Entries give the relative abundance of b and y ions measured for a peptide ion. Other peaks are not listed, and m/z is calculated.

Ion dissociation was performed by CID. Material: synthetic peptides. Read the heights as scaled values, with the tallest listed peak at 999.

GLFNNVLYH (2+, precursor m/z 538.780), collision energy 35
156.08	23 [y1]
171.11	33 [b2]
318.18	60 [b3]
319.14	186 [y2]
323.17	1 [y5²⁺]
380.19	1 [y6²⁺]
432.22	465 [y3]
453.73	999 [y7²⁺]
510.27	33 [y8²⁺]
531.29	121 [y4]
546.27	13 [b5]
645.34	275 [y5]
758.42	47 [b7]
759.38	281 [y6]
906.45	251 [y7]
921.48	39 [b8]

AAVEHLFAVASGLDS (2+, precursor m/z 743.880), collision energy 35
221.08	9 [y2]
242.15	2 [b3]
334.16	7 [y3]
371.19	2 [b4]
391.18	25 [y4]
420.22	1 [b8²⁺]
469.76	7 [b9²⁺]
478.21	113 [y5]
505.28	9 [b10²⁺]
508.25	6 [b5]
548.79	11 [b11²⁺]
549.25	472 [y6]
577.30	67 [b12²⁺]
621.34	31 [b6]
623.31	3 [y12²⁺]
633.85	105 [b13²⁺]
648.32	75 [y7]
672.84	10 [y13²⁺]
691.36	194 [b14²⁺]
708.36	2 [y14²⁺]
719.36	54 [y8]
768.40	103 [b7]
839.44	150 [b8]
866.43	13 [y9]
938.51	999 [b9]
979.51	5 [y10]
1009.55	311 [b10]
1096.58	83 [b11]
1116.57	5 [y11]
1153.60	44 [b12]
1245.61	5 [y12]
1266.68	35 [b13]
1344.68	1 [y13]

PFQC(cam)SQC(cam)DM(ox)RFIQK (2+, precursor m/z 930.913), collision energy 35
275.17	44 [y2]
373.19	182 [b3]
388.26	145 [y3]
477.25	35 [y7²⁺]
533.22	123 [b4]
535.32	101 [y4]
557.26	71 [y8²⁺]
620.25	66 [b5]
621.29	51 [y9²⁺]
663.75	154 [b10²⁺]
691.42	183 [y5]
737.29	368 [b11²⁺]
744.82	415 [y11²⁺]
748.31	350 [b6]
793.83	298 [b12²⁺]
808.85	148 [y12²⁺]
838.46	999 [y6]
857.86	626 [b13²⁺]
882.39	192 [y13²⁺]
908.34	136 [b7]
953.49	84 [y7]
1023.37	917 [b8]
1113.52	118 [y8]
1170.40	34 [b9]
1241.58	58 [y9]
1326.50	70 [b10]
1328.61	93 [y10]
1473.57	62 [b11]
1488.64	95 [y11]
1586.65	324 [b12]
1616.70	26 [y12]
1714.71	21 [b13]

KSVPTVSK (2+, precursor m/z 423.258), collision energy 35
147.11	22 [y1]
216.13	38 [b2]
234.14	63 [y2]
257.16	2 [b5²⁺]
266.16	2 [y5²⁺]
306.69	1 [b6²⁺]
315.20	51 [b3]
333.21	15 [y3]
350.21	11 [b7²⁺]
359.21	13 [y7²⁺]
412.26	21 [b4]
434.26	14 [y4]
513.30	39 [b5]
531.31	363 [y5]
612.37	67 [b6]
630.38	182 [y6]
699.40	90 [b7]
717.41	999 [y7]

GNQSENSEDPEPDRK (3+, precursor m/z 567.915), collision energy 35
172.07	24 [b2]
258.15	34 [y4²⁺]
300.13	42 [b3]
303.21	30 [y2]
322.67	4 [y5²⁺]
371.20	352 [y6²⁺]
387.16	29 [b4]
418.24	6 [y3]
428.71	87 [y7²⁺]
493.23	34 [y8²⁺]
515.29	55 [y4]
516.20	26 [b5]
536.75	97 [y9²⁺]
593.77	232 [y10²⁺]
630.25	4 [b6]
644.34	6 [y5]
658.29	313 [y11²⁺]
701.81	999 [y12²⁺]
717.28	5 [b7]
741.39	125 [y6]
765.84	489 [y13²⁺]
778.32	40 [b14²⁺]
846.32	7 [b8]
856.42	6 [y7]
961.35	48 [b9]
985.46	1 [y8]
1072.49	1 [y9]
1187.44	5 [b11]
1399.52	1 [b13]

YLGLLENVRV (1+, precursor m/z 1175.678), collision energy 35
334.18	17 [b3]
373.26	47 [y3]
447.26	103 [b4]
487.30	639 [y4]
560.34	81 [b5]
616.34	59 [y5]
689.39	113 [b6]
729.43	41 [y6]
803.43	72 [b7]
842.51	58 [y7]
899.53	213 [y8]
902.50	186 [b8]
1012.61	78 [y9]
1058.60	999 [b9]

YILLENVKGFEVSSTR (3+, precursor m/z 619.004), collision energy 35
175.12	1 [y1]
225.62	1 [y4²⁺]
275.15	3 [y5²⁺]
276.17	3 [y2]
277.15	73 [b2]
363.20	12 [y3]
390.24	32 [b3]
413.21	1 [y7²⁺]
441.72	1 [y8²⁺]
450.23	40 [y4]
487.29	2 [b8²⁺]
503.32	15 [b4]
505.77	15 [y9²⁺]
515.80	2 [b9²⁺]
549.30	31 [y5]
555.30	4 [y10²⁺]
612.32	4 [y11²⁺]
632.37	8 [b5]
653.86	15 [b11²⁺]
676.84	66 [y12²⁺]
678.34	22 [y6]
703.39	9 [b12²⁺]
733.39	94 [y13²⁺]
746.41	1 [b6]
746.91	13 [b13²⁺]
789.93	7 [y14²⁺]
790.42	999 [b14²⁺]
825.41	2 [y7]
840.95	1 [b15²⁺]
845.48	9 [b7]
846.47	22 [y15²⁺]
882.43	14 [y8]
973.57	2 [b8]
1010.53	2 [y9]
1030.59	6 [b9]
1109.59	1 [y10]
1177.66	3 [b10]
1223.64	1 [y11]
1306.70	3 [b11]
1405.77	1 [b12]

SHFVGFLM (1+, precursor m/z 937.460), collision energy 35
372.17	138 [b3]
410.21	3 [y3]
467.23	4 [y4]
471.24	110 [b4]
528.26	77 [b5]
566.30	42 [y5]
675.32	592 [b6]
713.37	121 [y6]
788.41	999 [b7]
850.43	7 [y7]

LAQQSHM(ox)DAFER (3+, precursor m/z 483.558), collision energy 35
175.12	12 [y1]
185.13	156 [b2]
226.12	4 [y3²⁺]
261.64	2 [y4²⁺]
304.16	13 [y2]
313.19	41 [b3]
319.15	3 [y5²⁺]
333.17	8 [b6²⁺]
392.67	21 [y6²⁺]
406.69	16 [b7²⁺]
441.25	39 [b4]
451.23	102 [y3]
461.20	71 [y7²⁺]
464.20	44 [b8²⁺]
499.72	33 [b9²⁺]
504.71	264 [y8²⁺]
522.27	44 [y4]
528.28	14 [b5]
568.74	255 [y9²⁺]
573.26	7 [b10²⁺]
632.77	999 [y10²⁺]
637.29	38 [y5]
665.34	11 [b6]
668.29	679 [y11²⁺]
784.33	22 [y6]
921.39	3 [y7]
927.40	1 [b8]
998.44	3 [b9]
1008.42	7 [y8]
1136.48	1 [y9]

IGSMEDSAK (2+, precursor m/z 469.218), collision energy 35
147.11	21 [y1]
171.11	231 [b2]
218.15	13 [y2]
258.14	97 [b3]
275.13	16 [y5²⁺]
305.18	136 [y3]
340.65	13 [y6²⁺]
384.17	127 [y7²⁺]
389.19	35 [b4]
420.21	147 [y4]
518.23	46 [b5]
549.25	332 [y5]
633.25	102 [b6]
680.29	261 [y6]
720.29	11 [b7]
767.32	999 [y7]
791.32	25 [b8]
824.35	861 [y8]

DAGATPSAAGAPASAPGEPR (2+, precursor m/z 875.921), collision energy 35
244.09	1 [b3]
272.17	171 [y2]
315.13	18 [b4]
401.21	15 [y3]
416.18	194 [b5]
458.24	22 [y4]
476.75	1 [y10²⁺]
505.26	2 [y11²⁺]
513.23	13 [b6]
540.78	2 [y12²⁺]
555.29	927 [y5]
600.26	21 [b7]
619.81	4 [y14²⁺]
626.33	215 [y6]
668.34	925 [y15²⁺]
671.30	136 [b8]
713.36	144 [y7]
718.86	318 [y16²⁺]
742.34	195 [b9]
754.38	22 [y17²⁺]
782.89	77 [y18²⁺]
784.39	29 [y8]
799.36	98 [b10]
818.41	31 [y19²⁺]
881.45	632 [y9]
952.48	182 [y10]
967.45	17 [b12]
1009.51	679 [y11]
1038.49	84 [b13]
1080.54	453 [y12]
1125.52	106 [b14]
1151.58	113 [y13]
1196.55	560 [b15]
1238.61	42 [y14]
1293.61	16 [b16]
1335.67	999 [y15]
1350.63	12 [b17]
1436.71	70 [y16]
1479.67	221 [b18]
1507.75	2 [y17]
1564.77	3 [y18]
1576.72	3 [b19]

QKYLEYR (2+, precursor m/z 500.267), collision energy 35
175.12	40 [y1]
257.16	30 [b2]
267.16	13 [b4²⁺]
331.68	2 [b5²⁺]
338.18	999 [y2]
372.19	36 [y5²⁺]
413.21	5 [b6²⁺]
420.22	106 [b3]
436.24	83 [y6²⁺]
467.22	263 [y3]
533.31	11 [b4]
580.31	246 [y4]
662.35	346 [b5]
743.37	753 [y5]
825.41	14 [b6]
871.47	12 [y6]

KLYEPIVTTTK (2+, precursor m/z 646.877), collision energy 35
242.19	76 [b2]
248.16	33 [y2]
316.18	2 [b5²⁺]
349.21	52 [y3]
372.72	4 [b6²⁺]
380.23	13 [y7²⁺]
405.25	59 [b3]
422.25	9 [b7²⁺]
444.76	6 [y8²⁺]
450.26	140 [y4]
472.78	24 [b8²⁺]
523.30	18 [b9²⁺]
526.29	17 [y9²⁺]
534.29	164 [b4]
549.32	54 [y5]
631.34	17 [b5]
662.41	19 [y6]
744.43	55 [b6]
759.46	849 [y7]
843.50	119 [b7]
888.50	307 [y8]
944.55	54 [b8]
1045.59	82 [b9]
1051.57	999 [y9]
1146.64	80 [b10]
1164.65	634 [y10]

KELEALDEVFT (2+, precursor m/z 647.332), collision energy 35
258.14	8 [b2]
267.13	293 [y2]
286.16	1 [b5²⁺]
366.20	17 [y3]
371.23	33 [b3]
400.21	1 [b7²⁺]
464.73	21 [b8²⁺]
495.24	40 [y4]
500.27	166 [b4]
514.27	145 [b9²⁺]
571.31	122 [b5]
587.80	678 [b10²⁺]
610.27	146 [y5]
684.39	320 [b6]
723.36	59 [y6]
794.39	66 [y7]
799.42	95 [b7]
923.44	34 [y8]
928.46	148 [b8]
1027.53	999 [b9]
1036.52	12 [y9]
1165.56	1 [y10]
1174.60	170 [b10]